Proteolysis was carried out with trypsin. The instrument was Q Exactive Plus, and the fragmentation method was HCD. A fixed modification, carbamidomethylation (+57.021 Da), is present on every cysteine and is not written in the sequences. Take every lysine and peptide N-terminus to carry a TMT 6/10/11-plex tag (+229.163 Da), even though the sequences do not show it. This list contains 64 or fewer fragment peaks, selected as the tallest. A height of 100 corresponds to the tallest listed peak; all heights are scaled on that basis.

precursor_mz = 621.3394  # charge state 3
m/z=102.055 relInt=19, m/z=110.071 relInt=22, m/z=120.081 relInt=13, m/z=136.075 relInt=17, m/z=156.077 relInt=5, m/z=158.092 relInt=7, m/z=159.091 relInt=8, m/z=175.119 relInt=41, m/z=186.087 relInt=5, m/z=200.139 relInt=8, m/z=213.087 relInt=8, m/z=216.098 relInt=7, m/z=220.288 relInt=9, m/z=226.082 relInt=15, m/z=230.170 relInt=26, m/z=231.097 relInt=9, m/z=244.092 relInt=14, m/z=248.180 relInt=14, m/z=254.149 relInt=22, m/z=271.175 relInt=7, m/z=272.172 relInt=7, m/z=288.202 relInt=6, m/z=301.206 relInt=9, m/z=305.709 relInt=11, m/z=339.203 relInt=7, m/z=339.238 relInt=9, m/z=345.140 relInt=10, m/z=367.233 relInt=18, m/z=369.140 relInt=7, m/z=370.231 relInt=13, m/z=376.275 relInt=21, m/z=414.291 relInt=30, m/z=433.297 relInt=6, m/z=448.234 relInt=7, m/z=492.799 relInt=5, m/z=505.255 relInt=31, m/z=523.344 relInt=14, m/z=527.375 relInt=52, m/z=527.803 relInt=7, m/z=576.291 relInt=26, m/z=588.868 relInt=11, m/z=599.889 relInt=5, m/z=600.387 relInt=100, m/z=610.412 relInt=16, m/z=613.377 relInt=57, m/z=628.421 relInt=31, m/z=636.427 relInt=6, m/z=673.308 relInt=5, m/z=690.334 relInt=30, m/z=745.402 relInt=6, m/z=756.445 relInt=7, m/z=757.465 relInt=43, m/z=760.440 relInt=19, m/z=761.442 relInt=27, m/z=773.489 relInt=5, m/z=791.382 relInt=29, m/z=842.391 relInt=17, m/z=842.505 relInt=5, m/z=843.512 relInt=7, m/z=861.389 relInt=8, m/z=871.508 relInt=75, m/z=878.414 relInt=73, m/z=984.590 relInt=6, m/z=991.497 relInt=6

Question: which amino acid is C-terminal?
Residue: arginine (R).

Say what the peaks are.
175.12: y1 +R
288.20: y2 +L
448.23: y3 +C
505.26: y4 +G
576.29: y5 +A
690.33: y6 +N
791.38: y7 +T
878.41: y8 +S
991.50: y9 +I
301.21: b1 +A
414.29: b2 +L
527.38: b3 +I
628.42: b4 +T
757.47: b5 +E
871.51: b6 +N
984.59: b7 +I
158.09: y1-NH3
271.18: y2-NH3
673.31: y6-NH3
861.39: y8-NH3
610.41: b4-H2O
843.51: a6
186.09: int(NA)
213.09: int(TE-H2O)
216.10: int(TN)
226.08: int(EN-H2O)
231.10: int(TE)
244.09: int(EN)
345.14: int(TEN)
102.06: imm(E)
230.17: cleaved tag

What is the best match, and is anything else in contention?
ALITENISTNAGCLR (secure, 99%)